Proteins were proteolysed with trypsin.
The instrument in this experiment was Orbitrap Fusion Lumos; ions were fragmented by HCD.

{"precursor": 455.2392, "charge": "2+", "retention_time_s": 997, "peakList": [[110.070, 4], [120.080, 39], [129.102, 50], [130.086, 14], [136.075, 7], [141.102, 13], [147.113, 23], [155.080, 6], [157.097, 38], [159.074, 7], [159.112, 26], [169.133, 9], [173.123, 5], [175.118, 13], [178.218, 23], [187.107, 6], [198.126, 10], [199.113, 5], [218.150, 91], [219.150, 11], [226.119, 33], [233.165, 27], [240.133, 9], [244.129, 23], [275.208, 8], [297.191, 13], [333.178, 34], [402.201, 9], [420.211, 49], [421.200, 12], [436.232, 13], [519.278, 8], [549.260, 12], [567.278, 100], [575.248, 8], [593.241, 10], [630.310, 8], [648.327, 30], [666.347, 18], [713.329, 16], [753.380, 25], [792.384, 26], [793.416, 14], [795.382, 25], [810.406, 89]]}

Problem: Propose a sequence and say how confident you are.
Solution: VGSVFSN[Deamidated]AK
Assignment confidence: high

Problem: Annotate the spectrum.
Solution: imm(F) (120.080), a2 (129.102), y1-NH3 (130.086), y1 (147.113), b2 (157.097), int. SV-CO (159.112), int. SV (187.107), y2 (218.150), b3-H2O (226.119), b3 (244.129), y3 (333.178), y4-H2O (402.201), y4 (420.211), y5-H2O (549.260), y5 (567.278), y6 (666.347), y7 (753.380), y8-H2O (792.384), y8 (810.406)

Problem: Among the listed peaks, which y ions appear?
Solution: y1, y2, y3, y4, y5, y6, y7 and y8.

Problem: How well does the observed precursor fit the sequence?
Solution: The deviation from the calculated m/z of 455.2375 is +3.8 ppm.

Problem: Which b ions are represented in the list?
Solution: b2 and b3.